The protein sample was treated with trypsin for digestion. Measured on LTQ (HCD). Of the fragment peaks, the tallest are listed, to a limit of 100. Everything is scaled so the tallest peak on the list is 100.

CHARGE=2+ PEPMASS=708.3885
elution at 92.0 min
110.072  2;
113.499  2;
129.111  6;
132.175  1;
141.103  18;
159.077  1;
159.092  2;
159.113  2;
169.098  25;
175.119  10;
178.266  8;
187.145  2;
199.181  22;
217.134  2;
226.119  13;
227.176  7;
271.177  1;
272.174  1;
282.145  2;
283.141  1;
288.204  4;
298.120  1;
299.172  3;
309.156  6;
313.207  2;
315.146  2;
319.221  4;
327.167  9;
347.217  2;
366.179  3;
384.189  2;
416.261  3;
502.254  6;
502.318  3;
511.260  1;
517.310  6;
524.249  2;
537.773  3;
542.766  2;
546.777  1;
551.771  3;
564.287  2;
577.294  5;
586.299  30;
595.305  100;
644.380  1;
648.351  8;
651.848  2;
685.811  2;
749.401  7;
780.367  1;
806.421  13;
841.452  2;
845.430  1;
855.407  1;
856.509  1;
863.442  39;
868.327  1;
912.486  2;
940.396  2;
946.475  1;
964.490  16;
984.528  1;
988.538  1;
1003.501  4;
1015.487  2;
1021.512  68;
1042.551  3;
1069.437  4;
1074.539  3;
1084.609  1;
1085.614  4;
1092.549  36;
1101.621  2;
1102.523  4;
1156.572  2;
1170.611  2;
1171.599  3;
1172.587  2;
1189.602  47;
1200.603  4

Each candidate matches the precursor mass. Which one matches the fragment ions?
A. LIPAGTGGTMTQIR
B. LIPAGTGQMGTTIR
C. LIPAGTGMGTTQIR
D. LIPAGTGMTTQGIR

Answer: A
Matched b and y ions per candidate: 17 for A, 13 for B, 15 for C and 13 for D.

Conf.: 99%
Labelled peaks: 141.103 (internal PA-CO), 159.077 (internal GT), 169.098 (internal PA), 175.119 (y1), 199.181 (a2), 226.119 (internal PAG), 227.176 (b2), 271.177 (y2-NH3), 288.204 (y2), 327.167 (internal PAGT), 384.189 (internal PAGTG), 416.261 (y3), 502.254 (y10-H2O(2+)), 511.260 (y10(2+)), 517.310 (y4), 537.773 (y11-H2O(2+)), 546.777 (y11(2+)), 586.299 (y12-H2O(2+)), 595.305 (y12(2+)), 648.351 (y5), 651.848 (y13(2+)), 749.401 (y6), 806.421 (y7), 845.430 (y8-H2O), 863.442 (y8), 946.475 (y9-H2O), 964.490 (y9), 1003.501 (y10-H2O), 1021.512 (y10), 1074.539 (y11-H2O), 1092.549 (y11), 1171.599 (y12-H2O), 1189.602 (y12)